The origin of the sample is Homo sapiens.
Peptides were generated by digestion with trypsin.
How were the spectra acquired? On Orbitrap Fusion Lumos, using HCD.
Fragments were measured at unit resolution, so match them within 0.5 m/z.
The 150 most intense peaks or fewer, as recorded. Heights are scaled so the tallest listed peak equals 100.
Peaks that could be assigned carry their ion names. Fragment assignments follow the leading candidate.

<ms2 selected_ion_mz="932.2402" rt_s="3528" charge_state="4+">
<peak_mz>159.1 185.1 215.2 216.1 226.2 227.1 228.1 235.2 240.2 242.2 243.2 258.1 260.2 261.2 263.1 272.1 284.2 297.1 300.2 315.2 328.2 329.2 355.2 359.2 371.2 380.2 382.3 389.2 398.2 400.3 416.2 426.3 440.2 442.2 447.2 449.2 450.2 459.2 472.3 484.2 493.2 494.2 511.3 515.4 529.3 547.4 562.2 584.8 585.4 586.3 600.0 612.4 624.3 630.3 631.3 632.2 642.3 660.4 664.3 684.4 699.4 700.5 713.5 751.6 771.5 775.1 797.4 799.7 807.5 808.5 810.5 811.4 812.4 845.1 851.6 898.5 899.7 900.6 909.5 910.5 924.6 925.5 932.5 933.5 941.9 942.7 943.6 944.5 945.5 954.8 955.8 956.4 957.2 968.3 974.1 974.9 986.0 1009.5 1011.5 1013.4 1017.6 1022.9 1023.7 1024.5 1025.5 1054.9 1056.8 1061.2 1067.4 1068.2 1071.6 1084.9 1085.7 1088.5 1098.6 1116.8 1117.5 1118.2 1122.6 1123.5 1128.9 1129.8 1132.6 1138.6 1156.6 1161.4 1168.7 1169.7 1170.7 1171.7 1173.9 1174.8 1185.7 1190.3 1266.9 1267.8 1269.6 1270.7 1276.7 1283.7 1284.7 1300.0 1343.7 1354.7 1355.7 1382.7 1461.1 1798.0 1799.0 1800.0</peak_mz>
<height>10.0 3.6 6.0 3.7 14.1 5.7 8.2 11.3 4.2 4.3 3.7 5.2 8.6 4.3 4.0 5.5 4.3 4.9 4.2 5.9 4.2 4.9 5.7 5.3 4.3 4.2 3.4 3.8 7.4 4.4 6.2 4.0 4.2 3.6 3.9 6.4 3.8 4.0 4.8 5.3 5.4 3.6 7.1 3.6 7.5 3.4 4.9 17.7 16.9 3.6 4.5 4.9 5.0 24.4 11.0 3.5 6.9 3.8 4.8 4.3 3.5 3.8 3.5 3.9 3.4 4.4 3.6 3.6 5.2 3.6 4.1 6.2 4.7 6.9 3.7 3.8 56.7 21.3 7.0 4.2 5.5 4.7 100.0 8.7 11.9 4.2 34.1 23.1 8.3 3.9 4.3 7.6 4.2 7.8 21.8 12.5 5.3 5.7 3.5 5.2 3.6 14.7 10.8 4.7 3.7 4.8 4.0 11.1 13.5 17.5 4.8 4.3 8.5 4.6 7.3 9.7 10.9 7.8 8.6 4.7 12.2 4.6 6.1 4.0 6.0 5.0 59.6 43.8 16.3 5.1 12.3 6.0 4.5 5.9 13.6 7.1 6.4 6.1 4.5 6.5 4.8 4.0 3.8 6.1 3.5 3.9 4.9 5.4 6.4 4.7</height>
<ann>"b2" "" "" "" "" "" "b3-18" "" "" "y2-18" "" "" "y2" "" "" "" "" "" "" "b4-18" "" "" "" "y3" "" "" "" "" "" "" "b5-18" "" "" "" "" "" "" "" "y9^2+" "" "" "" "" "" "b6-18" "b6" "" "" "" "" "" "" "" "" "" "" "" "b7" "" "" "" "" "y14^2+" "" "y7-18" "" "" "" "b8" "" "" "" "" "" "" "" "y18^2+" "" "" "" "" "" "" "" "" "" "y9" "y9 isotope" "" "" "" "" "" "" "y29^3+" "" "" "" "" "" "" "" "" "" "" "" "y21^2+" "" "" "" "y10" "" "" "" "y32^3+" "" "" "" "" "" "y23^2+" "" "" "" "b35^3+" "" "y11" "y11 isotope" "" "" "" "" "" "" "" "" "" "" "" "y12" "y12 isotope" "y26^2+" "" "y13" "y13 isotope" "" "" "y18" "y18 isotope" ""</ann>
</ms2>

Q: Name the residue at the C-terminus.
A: The residue is lysine (K).

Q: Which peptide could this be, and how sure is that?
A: GTSSTLLFPHSTQLSGSNLPSSTAADPKPGLTSEVLK [0.99]

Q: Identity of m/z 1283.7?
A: The ion y12 gives the peak at m/z 1283.7; it corresponds to the last 12 residues (DPKPGLTSEVLK), charge 1+.

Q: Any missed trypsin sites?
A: Missed sites: 0.

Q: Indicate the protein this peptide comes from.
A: Muscular LMNA-interacting protein (MLIP, Q5VWP3), residues 292 to 328.